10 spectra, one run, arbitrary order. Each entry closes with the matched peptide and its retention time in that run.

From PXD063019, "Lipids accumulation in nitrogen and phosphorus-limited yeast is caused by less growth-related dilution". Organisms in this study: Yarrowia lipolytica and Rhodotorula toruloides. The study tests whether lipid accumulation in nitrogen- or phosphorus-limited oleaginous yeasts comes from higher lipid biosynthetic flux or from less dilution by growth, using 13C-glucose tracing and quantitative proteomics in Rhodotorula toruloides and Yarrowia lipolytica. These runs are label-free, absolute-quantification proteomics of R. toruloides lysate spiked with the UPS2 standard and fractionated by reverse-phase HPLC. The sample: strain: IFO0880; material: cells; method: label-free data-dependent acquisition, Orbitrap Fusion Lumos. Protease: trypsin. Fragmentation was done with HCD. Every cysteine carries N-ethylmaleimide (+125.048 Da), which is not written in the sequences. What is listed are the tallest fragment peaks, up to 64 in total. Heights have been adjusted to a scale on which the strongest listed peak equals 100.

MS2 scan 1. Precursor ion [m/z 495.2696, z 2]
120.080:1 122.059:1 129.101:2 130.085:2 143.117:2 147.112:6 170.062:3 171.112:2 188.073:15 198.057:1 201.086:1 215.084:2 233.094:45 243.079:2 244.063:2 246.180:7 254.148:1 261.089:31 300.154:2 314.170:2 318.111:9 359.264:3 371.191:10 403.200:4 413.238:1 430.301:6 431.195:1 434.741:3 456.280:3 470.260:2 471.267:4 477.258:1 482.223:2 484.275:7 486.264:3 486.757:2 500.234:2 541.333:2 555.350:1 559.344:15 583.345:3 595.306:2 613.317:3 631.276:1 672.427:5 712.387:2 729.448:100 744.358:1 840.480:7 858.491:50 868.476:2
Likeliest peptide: MEGIEAIVK [99%]
Peak identities:
m/z 147.112: y_1
m/z 246.180: y_2
m/z 359.264: y_3
m/z 430.301: y_4
m/z 559.344: y_5
m/z 672.427: y_6
m/z 729.448: y_7
m/z 858.491: y_8
m/z 261.089: b_2
m/z 318.111: b_3
m/z 431.195: b_4
m/z 631.276: b_6
m/z 744.358: b_7
m/z 129.101: y_1-H2O
m/z 130.085: y_1-NH3
m/z 541.333: y_5-H2O
m/z 840.480: y_8-H2O
m/z 243.079: b_2-H2O
m/z 233.094: a_2
m/z 403.200: a_4
m/z 486.264: precursor-H2O(2+)
m/z 486.757: precursor-NH3(2+)
m/z 143.117: int GI-CO
m/z 171.112: int GI
m/z 201.086: int EA
m/z 300.154: int EGI
m/z 314.170: int IEA
m/z 371.191: int GIEA
m/z 413.238: int EAIV
Elution time: 56.1 minutes

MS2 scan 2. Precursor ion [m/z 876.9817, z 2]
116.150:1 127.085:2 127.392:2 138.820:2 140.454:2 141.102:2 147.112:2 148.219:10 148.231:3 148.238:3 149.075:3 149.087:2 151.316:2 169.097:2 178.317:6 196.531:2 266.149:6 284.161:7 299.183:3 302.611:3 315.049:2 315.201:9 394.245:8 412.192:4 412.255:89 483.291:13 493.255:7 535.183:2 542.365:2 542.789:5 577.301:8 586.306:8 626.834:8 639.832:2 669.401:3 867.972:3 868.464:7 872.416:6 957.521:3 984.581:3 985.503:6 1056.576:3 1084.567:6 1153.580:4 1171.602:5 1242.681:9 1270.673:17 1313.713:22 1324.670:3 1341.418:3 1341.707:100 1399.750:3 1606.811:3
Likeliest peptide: RAAPSSTSNIVSVAPPAK [99%]
Peak identities:
m/z 147.112: y_1
m/z 315.201: y_3
m/z 412.255: y_4
m/z 483.291: y_5
m/z 299.183: b_3
m/z 872.416: b_9
m/z 985.503: b_10
m/z 493.255: b_10(2+)
m/z 1084.567: b_11
m/z 542.789: b_11(2+)
m/z 1171.602: b_12
m/z 586.306: b_12(2+)
m/z 1270.673: b_13
m/z 1341.707: b_14
m/z 394.245: y_4-H2O
m/z 1153.580: b_12-H2O
m/z 577.301: b_12-H2O(2+)
m/z 626.834: b_13-H2O(2+)
m/z 1324.670: b_14-NH3
m/z 1056.576: a_11
m/z 1242.681: a_13
m/z 1313.713: a_14
m/z 867.972: precursor-H2O(2+)
m/z 868.464: precursor-NH3(2+)
m/z 141.102: int AP-CO
m/z 169.097: int AP
m/z 266.149: int APP
Elution time: 39.2 minutes

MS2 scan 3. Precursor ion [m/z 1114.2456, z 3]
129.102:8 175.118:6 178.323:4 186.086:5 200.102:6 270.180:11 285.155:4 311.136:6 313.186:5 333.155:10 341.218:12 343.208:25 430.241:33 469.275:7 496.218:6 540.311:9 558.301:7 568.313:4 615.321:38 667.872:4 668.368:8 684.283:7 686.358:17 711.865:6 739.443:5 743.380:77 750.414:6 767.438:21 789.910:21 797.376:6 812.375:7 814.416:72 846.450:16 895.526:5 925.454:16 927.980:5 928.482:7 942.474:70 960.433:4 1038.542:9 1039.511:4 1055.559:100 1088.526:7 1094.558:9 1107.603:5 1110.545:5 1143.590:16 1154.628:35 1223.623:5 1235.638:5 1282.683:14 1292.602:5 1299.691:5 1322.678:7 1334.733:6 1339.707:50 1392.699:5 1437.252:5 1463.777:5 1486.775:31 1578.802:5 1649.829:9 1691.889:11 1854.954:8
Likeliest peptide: GVLAQAQVKPDQVEDLYFGQVLQAGAGQSPAR [99%]
Peak identities:
m/z 175.118: y_1
m/z 343.208: y_3
m/z 430.241: y_4
m/z 558.301: y_5
m/z 615.321: y_6
m/z 686.358: y_7
m/z 743.380: y_8
m/z 814.416: y_9
m/z 942.474: y_10
m/z 1055.559: y_11
m/z 1154.628: y_12
m/z 1282.683: y_13
m/z 1339.707: y_14
m/z 1486.775: y_15
m/z 1649.829: y_16
m/z 270.180: b_3
m/z 341.218: b_4
m/z 469.275: b_5
m/z 540.311: b_6
m/z 668.368: b_7
m/z 767.438: b_8
m/z 895.526: b_9
m/z 1107.603: b_11
m/z 1334.733: b_13
m/z 667.872: b_13(2+)
m/z 1463.777: b_14
m/z 1578.802: b_15
m/z 789.910: b_15(2+)
m/z 1691.889: b_16
m/z 846.450: b_16(2+)
m/z 1854.954: b_17
m/z 927.980: b_17(2+)
m/z 1143.590: b_21(2+)
m/z 1299.691: b_24(2+)
m/z 925.454: y_10-NH3
m/z 1038.542: y_11-NH3
m/z 1322.678: y_14-NH3
m/z 1392.699: y_26-NH3(2+)
m/z 750.414: b_8-NH3
m/z 129.102: a_2
m/z 739.443: a_8
m/z 186.086: int GQ
m/z 200.102: int AQ
m/z 285.155: int GQV
m/z 311.136: int YF
m/z 313.186: int LAQ
m/z 333.155: int FGQ
m/z 496.218: int YFGQ
m/z 684.283: int PDQVED
m/z 928.482: b_17(2+) isotope
Elution time: 79.9 minutes

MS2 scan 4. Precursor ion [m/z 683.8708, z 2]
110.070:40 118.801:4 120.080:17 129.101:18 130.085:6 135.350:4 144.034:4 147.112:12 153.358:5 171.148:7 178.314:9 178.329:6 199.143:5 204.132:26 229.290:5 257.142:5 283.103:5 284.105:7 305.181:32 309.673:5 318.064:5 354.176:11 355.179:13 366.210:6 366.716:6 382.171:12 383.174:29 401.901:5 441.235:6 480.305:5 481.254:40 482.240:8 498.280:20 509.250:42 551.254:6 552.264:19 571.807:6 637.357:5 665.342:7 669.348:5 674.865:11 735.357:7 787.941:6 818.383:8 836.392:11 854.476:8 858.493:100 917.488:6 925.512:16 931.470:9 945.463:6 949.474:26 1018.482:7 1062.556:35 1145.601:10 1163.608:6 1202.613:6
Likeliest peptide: (pyro)-QLFHPETLITGK [99%]
Peak identities:
m/z 147.112: y_1
m/z 204.132: y_2
m/z 305.181: y_3
m/z 858.493: y_8
m/z 498.280: y_9(2+)
m/z 571.807: y_10(2+)
m/z 509.250: b_4
m/z 836.392: b_7
m/z 949.474: b_8
m/z 1062.556: b_9
m/z 1163.608: b_10
m/z 129.101: y_1-H2O
m/z 130.085: y_1-NH3
m/z 354.176: b_3-H2O
m/z 818.383: b_7-H2O
m/z 931.470: b_8-H2O
m/z 1145.601: b_10-H2O
m/z 1202.613: b_11-H2O
m/z 481.254: a_4
m/z 674.865: precursor-H2O(2+)
m/z 441.235: int PETL
m/z 110.070: Imm-H
m/z 120.080: Imm-F
Elution time: 76.1 minutes

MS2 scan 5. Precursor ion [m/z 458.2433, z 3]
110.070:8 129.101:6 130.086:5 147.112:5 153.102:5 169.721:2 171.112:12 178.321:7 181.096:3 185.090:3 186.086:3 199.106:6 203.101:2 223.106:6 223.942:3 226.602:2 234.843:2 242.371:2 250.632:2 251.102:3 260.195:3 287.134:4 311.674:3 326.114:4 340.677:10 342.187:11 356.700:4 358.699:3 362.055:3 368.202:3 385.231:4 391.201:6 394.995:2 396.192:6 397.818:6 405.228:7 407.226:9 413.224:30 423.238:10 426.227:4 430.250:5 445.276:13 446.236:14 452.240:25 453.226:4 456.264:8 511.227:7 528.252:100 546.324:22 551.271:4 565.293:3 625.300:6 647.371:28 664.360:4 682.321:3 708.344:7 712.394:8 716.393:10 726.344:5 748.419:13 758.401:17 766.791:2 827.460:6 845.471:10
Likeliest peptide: RANADPTTTGQLK [99%]
Peak identities:
m/z 147.112: y_1
m/z 260.195: y_2
m/z 445.276: y_4
m/z 546.324: y_5
m/z 647.371: y_6
m/z 748.419: y_7
m/z 845.471: y_8
m/z 423.238: y_8(2+)
m/z 342.187: b_3
m/z 413.224: b_4
m/z 528.252: b_5
m/z 625.300: b_6
m/z 726.344: b_7
m/z 129.101: y_1-H2O
m/z 130.086: y_1-NH3
m/z 827.460: y_8-H2O
m/z 511.227: b_5-NH3
m/z 708.344: b_7-H2O
m/z 385.231: a_4
m/z 452.240: precursor-H2O(3+)
m/z 171.112: int PT-CO
m/z 181.096: int PT-H2O
m/z 185.090: int TT-H2O
m/z 186.086: int AN
m/z 199.106: int PT
m/z 203.101: int TT
m/z 287.134: int TGQ
Elution time: 18.9 minutes

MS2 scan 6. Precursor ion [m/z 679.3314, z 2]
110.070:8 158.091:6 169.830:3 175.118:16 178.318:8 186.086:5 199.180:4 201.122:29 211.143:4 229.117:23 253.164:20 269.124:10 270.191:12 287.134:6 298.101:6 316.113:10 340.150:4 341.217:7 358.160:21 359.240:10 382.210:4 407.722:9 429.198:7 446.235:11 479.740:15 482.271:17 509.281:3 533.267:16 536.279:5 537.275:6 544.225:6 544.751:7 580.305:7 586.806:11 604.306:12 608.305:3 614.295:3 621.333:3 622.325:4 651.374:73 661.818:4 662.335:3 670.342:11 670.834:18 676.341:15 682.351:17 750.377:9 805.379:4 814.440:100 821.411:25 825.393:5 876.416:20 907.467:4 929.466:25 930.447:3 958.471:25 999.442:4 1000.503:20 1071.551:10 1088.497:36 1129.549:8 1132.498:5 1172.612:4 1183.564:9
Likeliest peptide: DLEADPLASPSSR [99%]
Peak identities:
m/z 175.118: y_1
m/z 446.235: y_4
m/z 533.267: y_5
m/z 604.306: y_6
m/z 814.440: y_8
m/z 407.722: y_8(2+)
m/z 929.466: y_9
m/z 1000.503: y_10
m/z 1129.549: y_11
m/z 229.117: b_2
m/z 358.160: b_3
m/z 429.198: b_4
m/z 544.225: b_5
m/z 825.393: b_8
m/z 158.091: y_1-NH3
m/z 340.150: b_3-H2O
m/z 201.122: a_2
m/z 298.101: int EAD-H2O
m/z 316.113: int EAD
Elution time: 49.9 minutes

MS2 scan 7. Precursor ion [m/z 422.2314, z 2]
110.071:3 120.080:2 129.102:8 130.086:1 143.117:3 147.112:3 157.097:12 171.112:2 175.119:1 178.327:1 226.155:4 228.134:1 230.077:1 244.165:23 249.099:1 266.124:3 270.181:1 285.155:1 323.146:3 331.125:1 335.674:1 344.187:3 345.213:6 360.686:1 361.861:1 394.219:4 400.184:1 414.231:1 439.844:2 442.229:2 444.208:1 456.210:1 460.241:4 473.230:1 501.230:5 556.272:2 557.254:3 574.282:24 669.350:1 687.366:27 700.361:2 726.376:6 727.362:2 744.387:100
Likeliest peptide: VGLNDTPK [99%]
Peak identities:
m/z 147.112: y_1
m/z 244.165: y_2
m/z 345.213: y_3
m/z 460.241: y_4
m/z 574.282: y_5
m/z 687.366: y_6
m/z 344.187: y_6(2+)
m/z 744.387: y_7
m/z 157.097: b_2
m/z 270.181: b_3
m/z 130.086: y_1-NH3
m/z 226.155: y_2-H2O
m/z 442.229: y_4-H2O
m/z 556.272: y_5-H2O
m/z 557.254: y_5-NH3
m/z 669.350: y_6-H2O
m/z 335.674: y_6-NH3(2+)
m/z 726.376: y_7-H2O
m/z 727.362: y_7-NH3
m/z 129.102: a_2
m/z 143.117: int GL-CO
m/z 171.112: int GL
m/z 228.134: int LN
m/z 230.077: int ND
m/z 285.155: int GLN
m/z 331.125: int NDT
m/z 400.184: int GLND
m/z 444.208: int LNDT
Elution time: 26.2 minutes

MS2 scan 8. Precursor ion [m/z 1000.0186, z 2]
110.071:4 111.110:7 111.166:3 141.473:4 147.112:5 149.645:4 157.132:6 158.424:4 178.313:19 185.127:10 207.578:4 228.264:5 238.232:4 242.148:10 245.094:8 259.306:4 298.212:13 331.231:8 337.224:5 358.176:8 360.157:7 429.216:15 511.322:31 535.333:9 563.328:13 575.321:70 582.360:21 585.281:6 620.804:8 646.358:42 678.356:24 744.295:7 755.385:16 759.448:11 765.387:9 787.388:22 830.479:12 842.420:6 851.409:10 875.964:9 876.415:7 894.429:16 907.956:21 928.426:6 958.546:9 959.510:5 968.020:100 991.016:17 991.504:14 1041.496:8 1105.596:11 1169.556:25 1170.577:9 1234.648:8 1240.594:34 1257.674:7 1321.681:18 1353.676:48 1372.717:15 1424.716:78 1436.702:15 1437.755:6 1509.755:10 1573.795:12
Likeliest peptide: AILQHDSEFQAIAPM(ox)LAK [99%]
Peak identities:
m/z 147.112: y_1
m/z 331.231: y_3
m/z 575.321: y_5
m/z 646.358: y_6
m/z 759.448: y_7
m/z 830.479: y_8
m/z 958.546: y_9
m/z 1105.596: y_10
m/z 1234.648: y_11
m/z 1321.681: y_12
m/z 1436.702: y_13
m/z 787.388: y_14(2+)
m/z 851.409: y_15(2+)
m/z 907.956: y_16(2+)
m/z 185.127: b_2
m/z 298.212: b_3
m/z 563.328: b_5
m/z 678.356: b_6
m/z 765.387: b_7
m/z 894.429: b_8
m/z 1041.496: b_9
m/z 1169.556: b_10
m/z 585.281: b_10(2+)
m/z 1240.594: b_11
m/z 620.804: b_11(2+)
m/z 1353.676: b_12
m/z 1424.716: b_13
m/z 511.322: y_5-CH4SO
m/z 582.360: y_6-CH4SO
m/z 1257.674: y_12-CH4SO
m/z 755.385: y_14-CH4SO(2+)
m/z 876.415: b_8-H2O
m/z 157.132: a_2
m/z 535.333: a_5
m/z 968.020: precursor-CH4SO(2+)
m/z 991.016: precursor-H2O(2+)
m/z 991.504: precursor-NH3(2+)
m/z 242.148: int LQ
m/z 245.094: int PM(ox)
m/z 358.176: int PM(ox)L
m/z 429.216: int IAPM(ox)
m/z 110.071: Imm-H
Elution time: 63.2 minutes

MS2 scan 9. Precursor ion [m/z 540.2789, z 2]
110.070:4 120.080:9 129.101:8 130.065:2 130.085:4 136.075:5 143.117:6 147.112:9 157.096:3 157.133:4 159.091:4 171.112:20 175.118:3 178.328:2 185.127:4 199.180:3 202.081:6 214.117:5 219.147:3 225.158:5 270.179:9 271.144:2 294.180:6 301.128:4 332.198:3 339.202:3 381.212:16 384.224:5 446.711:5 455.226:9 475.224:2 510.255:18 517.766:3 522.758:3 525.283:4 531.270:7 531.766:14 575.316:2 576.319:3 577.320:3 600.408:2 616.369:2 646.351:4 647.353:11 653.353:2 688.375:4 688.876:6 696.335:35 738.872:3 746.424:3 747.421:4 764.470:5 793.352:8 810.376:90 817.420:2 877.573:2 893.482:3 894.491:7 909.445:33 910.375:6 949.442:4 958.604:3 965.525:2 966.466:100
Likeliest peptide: LGVNWESFK [99%]
Peak identities:
m/z 147.112: y_1
m/z 294.180: y_2
m/z 381.212: y_3
m/z 510.255: y_4
m/z 696.335: y_5
m/z 810.376: y_6
m/z 909.445: y_7
m/z 455.226: y_7(2+)
m/z 966.466: y_8
m/z 171.112: b_2
m/z 270.179: b_3
m/z 384.224: b_4
m/z 129.101: y_1-H2O
m/z 130.085: y_1-NH3
m/z 793.352: y_6-NH3
m/z 446.711: y_7-NH3(2+)
m/z 949.442: y_8-NH3
m/z 475.224: y_8-NH3(2+)
m/z 143.117: a_2
m/z 531.270: precursor-H2O(2+)
m/z 531.766: precursor-NH3(2+)
m/z 157.096: int GV
m/z 214.117: int VN
m/z 301.128: int NW
m/z 120.080: Imm-F
m/z 159.091: Imm-W
Elution time: 63.2 minutes

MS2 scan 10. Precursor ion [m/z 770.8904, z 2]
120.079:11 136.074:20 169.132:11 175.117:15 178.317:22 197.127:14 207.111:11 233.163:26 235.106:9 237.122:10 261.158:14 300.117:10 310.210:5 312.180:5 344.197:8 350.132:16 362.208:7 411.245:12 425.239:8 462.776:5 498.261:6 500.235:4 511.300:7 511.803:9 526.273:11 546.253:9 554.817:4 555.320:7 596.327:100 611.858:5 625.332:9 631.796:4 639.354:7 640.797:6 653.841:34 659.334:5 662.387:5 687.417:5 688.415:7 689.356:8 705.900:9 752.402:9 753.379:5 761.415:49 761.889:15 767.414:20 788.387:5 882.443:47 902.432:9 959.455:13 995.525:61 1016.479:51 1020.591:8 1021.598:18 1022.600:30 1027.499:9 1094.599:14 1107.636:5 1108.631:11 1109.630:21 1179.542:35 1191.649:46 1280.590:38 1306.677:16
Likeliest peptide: YADPVLDQLDVHR [99%]
Peak identities:
m/z 175.117: y_1
m/z 312.180: y_2
m/z 411.245: y_3
m/z 526.273: y_4
m/z 639.354: y_5
m/z 767.414: y_6
m/z 882.443: y_7
m/z 995.525: y_8
m/z 498.261: y_8(2+)
m/z 1094.599: y_9
m/z 1191.649: y_10
m/z 596.327: y_10(2+)
m/z 1306.677: y_11
m/z 653.841: y_11(2+)
m/z 689.356: y_12(2+)
m/z 235.106: b_2
m/z 350.132: b_3
m/z 546.253: b_5
m/z 659.334: b_6
m/z 902.432: b_8
m/z 207.111: a_2
m/z 761.889: precursor-H2O(2+)
m/z 169.132: int PV-CO
m/z 197.127: int PV
m/z 310.210: int PVL
m/z 425.239: int DPVL
m/z 136.074: Imm-Y
Elution time: 57.6 minutes